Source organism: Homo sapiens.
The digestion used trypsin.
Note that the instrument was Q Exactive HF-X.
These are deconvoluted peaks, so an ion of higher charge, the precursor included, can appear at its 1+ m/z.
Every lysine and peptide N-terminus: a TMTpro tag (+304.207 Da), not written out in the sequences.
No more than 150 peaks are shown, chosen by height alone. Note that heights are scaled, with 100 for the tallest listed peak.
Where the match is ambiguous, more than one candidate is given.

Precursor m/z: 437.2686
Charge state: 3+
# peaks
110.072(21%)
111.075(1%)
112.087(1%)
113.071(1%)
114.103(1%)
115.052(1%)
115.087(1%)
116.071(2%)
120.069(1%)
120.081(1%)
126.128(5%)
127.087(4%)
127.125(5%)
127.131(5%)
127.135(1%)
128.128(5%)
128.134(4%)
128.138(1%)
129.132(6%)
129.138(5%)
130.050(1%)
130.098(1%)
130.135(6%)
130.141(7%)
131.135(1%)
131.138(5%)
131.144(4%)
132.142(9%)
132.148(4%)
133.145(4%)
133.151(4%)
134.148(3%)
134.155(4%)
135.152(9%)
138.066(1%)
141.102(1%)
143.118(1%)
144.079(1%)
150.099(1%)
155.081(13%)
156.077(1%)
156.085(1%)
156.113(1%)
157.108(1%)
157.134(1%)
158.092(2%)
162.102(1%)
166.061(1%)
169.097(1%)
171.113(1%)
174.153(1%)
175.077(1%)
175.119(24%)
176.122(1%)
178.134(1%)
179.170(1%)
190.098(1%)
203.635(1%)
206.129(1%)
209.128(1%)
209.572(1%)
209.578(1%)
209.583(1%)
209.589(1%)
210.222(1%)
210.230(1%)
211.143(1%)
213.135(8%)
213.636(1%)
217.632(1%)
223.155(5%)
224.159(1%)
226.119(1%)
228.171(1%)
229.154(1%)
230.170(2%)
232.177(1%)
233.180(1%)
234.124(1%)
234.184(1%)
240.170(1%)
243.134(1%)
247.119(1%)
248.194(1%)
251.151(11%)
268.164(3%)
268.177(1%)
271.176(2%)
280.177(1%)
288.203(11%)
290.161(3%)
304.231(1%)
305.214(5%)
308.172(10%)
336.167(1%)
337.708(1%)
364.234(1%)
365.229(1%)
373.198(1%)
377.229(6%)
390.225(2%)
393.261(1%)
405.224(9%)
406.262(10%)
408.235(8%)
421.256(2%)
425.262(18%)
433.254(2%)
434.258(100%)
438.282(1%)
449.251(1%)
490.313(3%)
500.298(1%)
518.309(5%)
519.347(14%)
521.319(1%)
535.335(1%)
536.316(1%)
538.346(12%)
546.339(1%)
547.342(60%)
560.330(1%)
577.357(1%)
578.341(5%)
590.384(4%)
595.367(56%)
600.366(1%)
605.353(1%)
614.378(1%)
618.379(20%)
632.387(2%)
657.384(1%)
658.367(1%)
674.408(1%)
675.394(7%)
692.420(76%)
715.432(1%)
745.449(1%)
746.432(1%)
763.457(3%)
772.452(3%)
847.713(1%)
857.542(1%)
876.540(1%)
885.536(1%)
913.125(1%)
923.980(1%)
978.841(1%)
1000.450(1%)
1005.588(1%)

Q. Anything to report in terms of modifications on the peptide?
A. The answer is no.

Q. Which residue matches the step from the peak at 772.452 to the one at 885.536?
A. Taking the difference yields 113.084, in agreement with leucine or isoleucine (L/I), residue mass 113.084.

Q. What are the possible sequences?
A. ELAPGLHLR - 0.99

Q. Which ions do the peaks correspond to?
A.
110.072 imm H
111.075 imm H+i
112.087 imm R-NH3
126.128 reporter
127.087 internal-PG-CO
127.125 reporter
127.131 reporter
127.135 reporter
128.128 reporter
128.134 reporter
128.138 reporter
129.132 reporter
129.138 reporter
130.135 reporter
130.141 reporter
131.135 reporter
131.138 reporter
131.144 reporter
132.142 reporter
132.148 reporter
133.145 reporter
133.151 reporter
134.148 reporter
134.155 reporter
135.152 reporter
141.102 internal-AP-CO
143.118 internal-GL-CO
155.081 internal-PG
156.085 internal-PG+i
157.108 y(1)-H2O
158.092 y(1)-NH3
169.097 internal-AP
171.113 internal-GL
175.119 y(1)
176.122 y(1)+i
213.135 y(3)(2+)
213.636 y(3)(2+)+i
223.155 internal-LH-CO
224.159 internal-LH-CO+i
226.119 internal-APG
251.151 internal-LH
268.164 internal-PGL
271.176 y(2)-NH3
288.203 y(2)
305.214 whole tag
308.172 internal-GLH
364.234 internal-LHL
405.224 internal-PGLH
406.262 a(1)
408.235 y(3)-NH3
421.256 internal-GLHL
425.262 y(3)
434.258 b(1)
518.309 internal-PGLHL
519.347 a(2)
521.319 y(4)-NH3
538.346 y(4)
547.342 b(2)
578.341 y(5)-NH3
590.384 a(3)
595.367 y(5)
600.366 b(3)-H2O
618.379 b(3)
675.394 y(6)-NH3
692.420 y(6)
715.432 b(4)
746.432 y(7)-NH3
763.457 y(7)
772.452 b(5)
857.542 a(6)
876.540 y(8)
885.536 b(6)

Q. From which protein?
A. Tubulointerstitial nephritis antigen-like (TINAGL1, Q9GZM7), residues 30 to 38.